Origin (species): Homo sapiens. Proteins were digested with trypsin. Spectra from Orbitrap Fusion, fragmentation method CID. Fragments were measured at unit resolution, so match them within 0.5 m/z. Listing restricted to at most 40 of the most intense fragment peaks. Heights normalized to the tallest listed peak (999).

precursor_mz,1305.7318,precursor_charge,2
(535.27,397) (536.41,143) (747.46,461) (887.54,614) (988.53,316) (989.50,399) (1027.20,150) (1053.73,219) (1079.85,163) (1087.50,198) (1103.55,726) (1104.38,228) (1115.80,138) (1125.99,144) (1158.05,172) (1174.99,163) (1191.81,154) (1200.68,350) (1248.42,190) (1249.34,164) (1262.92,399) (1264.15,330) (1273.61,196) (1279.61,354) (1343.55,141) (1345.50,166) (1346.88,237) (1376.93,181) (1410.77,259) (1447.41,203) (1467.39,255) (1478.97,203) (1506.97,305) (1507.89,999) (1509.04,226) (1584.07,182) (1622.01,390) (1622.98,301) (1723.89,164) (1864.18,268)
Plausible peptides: {"[TMT6plex]-AAYPDLENPPLLVTPSQQAK[TMT6plex]": "90%"}
Mods: a TMT 6/10/11-plex tag on the N-terminus and a TMT 6/10/11-plex tag on K20 | Theoretical neutral mass: 2609.4470 Da | Intensity explained: 58% | Neutral mass: 2609.449 Da | Order not fixed by the main ion series: A1-Y3, P4-D5, L6-E7, P9-L11, P15-K20
Marked peaks:
mz,ion
1507.89,y12
1103.55,b8
887.54,y6
747.46,b5
989.50,b7
535.27,b3
1622.01,y13
1279.61,b10-H2O
1200.68,y9
988.53,y7
1864.18,y15
1410.77,b11 or y11
1104.38,b8 iso1
1509.04,y12 iso1
1087.50,y8
1723.89,b14
536.41,b3 iso1